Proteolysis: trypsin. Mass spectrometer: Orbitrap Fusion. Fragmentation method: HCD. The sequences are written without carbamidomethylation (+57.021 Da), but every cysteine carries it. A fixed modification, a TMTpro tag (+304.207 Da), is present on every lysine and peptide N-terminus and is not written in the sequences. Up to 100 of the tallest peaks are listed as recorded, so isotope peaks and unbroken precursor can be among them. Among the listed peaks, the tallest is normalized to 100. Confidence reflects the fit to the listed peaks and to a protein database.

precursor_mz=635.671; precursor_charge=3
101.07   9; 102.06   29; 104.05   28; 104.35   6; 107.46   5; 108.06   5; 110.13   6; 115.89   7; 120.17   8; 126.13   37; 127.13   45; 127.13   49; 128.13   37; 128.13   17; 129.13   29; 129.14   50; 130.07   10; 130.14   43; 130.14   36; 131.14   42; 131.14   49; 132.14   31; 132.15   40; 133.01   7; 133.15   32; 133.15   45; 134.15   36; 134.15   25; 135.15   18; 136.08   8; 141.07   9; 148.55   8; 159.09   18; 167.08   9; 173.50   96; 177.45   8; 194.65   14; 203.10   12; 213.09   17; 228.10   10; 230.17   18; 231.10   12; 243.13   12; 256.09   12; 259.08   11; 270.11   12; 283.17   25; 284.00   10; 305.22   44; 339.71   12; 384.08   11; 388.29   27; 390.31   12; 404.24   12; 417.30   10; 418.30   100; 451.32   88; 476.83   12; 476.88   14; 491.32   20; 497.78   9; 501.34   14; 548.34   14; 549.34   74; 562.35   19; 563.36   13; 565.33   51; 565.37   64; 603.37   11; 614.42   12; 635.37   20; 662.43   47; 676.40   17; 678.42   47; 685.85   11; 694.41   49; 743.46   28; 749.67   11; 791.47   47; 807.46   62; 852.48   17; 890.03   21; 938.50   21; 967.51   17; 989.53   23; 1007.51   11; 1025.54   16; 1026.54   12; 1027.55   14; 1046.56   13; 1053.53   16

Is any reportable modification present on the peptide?
Yes. On the peptide: oxidation on M2.

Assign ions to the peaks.
m/z 451.32: y1
m/z 565.37: y2
m/z 694.41: y3
m/z 852.48: y5
m/z 967.51: y6
m/z 418.30: b1
m/z 565.33: b2
m/z 678.42: b3
m/z 807.46: b4
m/z 938.50: b5
m/z 1053.53: b6
m/z 548.34: y2-NH3
m/z 676.40: y3-H2O
m/z 501.34: b2-CH4SO
m/z 614.42: b3-CH4SO
m/z 743.46: b4-CH4SO
m/z 989.53: b6-CH4SO
m/z 1046.56: b7-CH4SO
m/z 390.31: a1
m/z 1025.54: a6
m/z 102.06: immonium E
m/z 104.05: immonium M
m/z 305.22: intact tag
m/z 126.13: reporter ion
m/z 127.13: reporter ion
m/z 127.13: reporter ion
m/z 128.13: reporter ion
m/z 128.13: reporter ion
m/z 129.13: reporter ion
m/z 129.14: reporter ion
m/z 130.14: reporter ion
m/z 130.14: reporter ion
m/z 131.14: reporter ion
m/z 131.14: reporter ion
m/z 132.14: reporter ion
m/z 132.15: reporter ion
m/z 133.15: reporter ion
m/z 133.15: reporter ion
m/z 134.15: reporter ion
m/z 134.15: reporter ion
m/z 135.15: reporter ion
m/z 1026.54: a6 isotope
m/z 1027.55: a6 2nd isotope

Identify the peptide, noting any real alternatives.
LM[+15.9949]IEMDGTENK (98%)

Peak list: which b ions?
b1, b2, b3, b4, b5 and b6.

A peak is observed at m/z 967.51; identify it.
It is y6 at m/z 967.51: the last 6 residues (DGTENK), charge 1+.